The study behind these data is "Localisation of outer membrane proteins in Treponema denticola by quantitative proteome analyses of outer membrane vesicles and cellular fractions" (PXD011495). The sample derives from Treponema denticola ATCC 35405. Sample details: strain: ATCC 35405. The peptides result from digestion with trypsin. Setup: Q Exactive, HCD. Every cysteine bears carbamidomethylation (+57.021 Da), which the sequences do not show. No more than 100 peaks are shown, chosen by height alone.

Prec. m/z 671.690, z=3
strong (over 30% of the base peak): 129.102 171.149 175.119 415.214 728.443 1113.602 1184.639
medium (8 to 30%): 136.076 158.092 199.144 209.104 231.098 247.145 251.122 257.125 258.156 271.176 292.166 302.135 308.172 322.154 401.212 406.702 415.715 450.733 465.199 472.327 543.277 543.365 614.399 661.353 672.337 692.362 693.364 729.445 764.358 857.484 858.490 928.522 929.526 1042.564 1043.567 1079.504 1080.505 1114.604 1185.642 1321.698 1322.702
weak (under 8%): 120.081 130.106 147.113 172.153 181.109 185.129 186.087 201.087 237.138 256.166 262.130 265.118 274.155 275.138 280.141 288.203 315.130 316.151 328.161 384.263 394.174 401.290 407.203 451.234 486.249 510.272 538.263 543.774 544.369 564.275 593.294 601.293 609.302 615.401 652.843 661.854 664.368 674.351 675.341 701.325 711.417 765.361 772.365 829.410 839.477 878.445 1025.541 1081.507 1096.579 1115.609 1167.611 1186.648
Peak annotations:
| m/z | ion |
|---|---|
| 175.119 | y1 +R |
| 288.203 | y2 +L |
| 401.290 | y3 +L |
| 472.327 | y4 +A |
| 543.365 | y5 +A |
| 614.399 | y6 +A |
| 728.443 | y7 +N |
| 857.484 | y8 +E |
| 928.522 | y9 +A |
| 1042.564 | y10 +N |
| 1113.602 | y11 +A |
| 1184.639 | y12 +A |
| 1321.698 | y13 +H |
| 661.353 | y13++ |
| 292.166 | b2 +KY |
| 593.294 | b5 +TEA |
| 692.362 | b6 +V |
| 415.214 | b7++ +H |
| 450.733 | b8++ +A |
| 486.249 | b9++ +A |
| 543.277 | b10++ +N |
| 158.092 | y1-NH3 |
| 271.176 | y2-NH3 |
| 384.263 | y3-NH3 |
| 711.417 | y7-NH3 |
| 839.477 | y8-H2O |
| 1025.541 | y10-NH3 |
| 1096.579 | y11-NH3 |
| 1167.611 | y12-NH3 |
| 652.843 | y13-NH3++ |
| 274.155 | b2-H2O |
| 275.138 | b2-NH3 |
| 674.351 | b6-H2O |
| 675.341 | b6-NH3 |
| 406.702 | b7-NH3++ |
| 664.368 | a6 |
| 181.109 | internal-HA-CO |
| 185.129 | internal-AL |
| 186.087 | internal-AN |
| 201.087 | internal-EA |
| 209.104 | internal-HA |
| 231.098 | internal-TE |
| 256.166 | internal-AAL |
| 257.125 | internal-AAN |
| 265.118 | internal-YT |
| 280.141 | internal-HAA |
| 302.135 | internal-TEA |
| 308.172 | internal-AVH |
| 315.130 | internal-NAE |
| 328.161 | internal-AANA |
| 465.199 | internal-YTEA |
| 136.076 | imm. Y |
| 407.203 | b7-NH3++ iso1 |
| 415.715 | b7++ iso1 |
| 451.234 | b8++ iso1 |
| 543.774 | b10++ iso1 |
| 544.369 | y5 iso1 |
| 615.401 | y6 iso1 |
| 661.854 | y13++ iso1 |
| 693.364 | b6 iso1 |
| 729.445 | y7 iso1 |
| 858.490 | y8 iso1 |
| 929.526 | y9 iso1 |
| 1043.567 | y10 iso1 |
| 1114.604 | y11 iso1 |
| 1115.609 | y11 iso2 |
| 1185.642 | y12 iso1 |
| 1186.648 | y12 iso2 |
| 1322.702 | y13 iso1 |
Leading candidate: KYTEAVHAANAENAAALLR
Posterior probability: 0.99
Mods: none; Backbone bonds with an ion: 15 of 18; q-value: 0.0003; From protein: Small ribosomal subunit protein bS20 (rpsT, Q73M02); Protein positions: 33-51; Taxon: Treponema denticola; Observed mass: 2012.048 Da; Order not shown by the fragments: K1-Y2, T3-A5